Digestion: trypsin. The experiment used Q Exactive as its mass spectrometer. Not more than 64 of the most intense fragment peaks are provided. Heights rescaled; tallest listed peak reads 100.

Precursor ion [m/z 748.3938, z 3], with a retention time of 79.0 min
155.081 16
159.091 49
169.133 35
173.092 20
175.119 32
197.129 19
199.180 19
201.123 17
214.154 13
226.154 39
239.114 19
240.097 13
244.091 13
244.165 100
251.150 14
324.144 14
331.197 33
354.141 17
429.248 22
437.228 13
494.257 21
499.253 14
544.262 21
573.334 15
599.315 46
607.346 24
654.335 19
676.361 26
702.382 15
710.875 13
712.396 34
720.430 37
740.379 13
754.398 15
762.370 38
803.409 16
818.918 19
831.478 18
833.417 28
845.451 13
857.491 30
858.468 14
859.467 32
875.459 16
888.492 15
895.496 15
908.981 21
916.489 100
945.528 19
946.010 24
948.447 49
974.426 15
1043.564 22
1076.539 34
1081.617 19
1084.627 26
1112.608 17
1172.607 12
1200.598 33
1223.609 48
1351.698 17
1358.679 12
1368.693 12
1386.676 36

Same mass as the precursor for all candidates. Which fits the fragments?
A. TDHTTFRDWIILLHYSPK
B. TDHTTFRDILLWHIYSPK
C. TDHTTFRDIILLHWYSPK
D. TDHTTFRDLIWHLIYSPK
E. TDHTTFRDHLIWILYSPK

TDHTTFRDLIWHLIYSPK (D). Counting the matched b and y ions gives 10 for A, 12 for B, 10 for C, 17 for D and 11 for E.

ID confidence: 99%
Ion assignments:
y2: 244.165
imm(W): 159.091
y2-18: 226.154
b12^2: 762.370
y6: 720.430
b11: 1386.676
b10: 1200.598
y3: 331.197
y7: 857.491
y5: 607.346
y7^2: 429.248
y8: 1043.564
y4: 494.257
b9^2: 544.262
y15^2: 945.528
b13^2: 818.918
b3: 354.141
b14^2: 875.459
b8: 974.426
int IWH: 437.228
a11: 1358.679
a10: 1172.607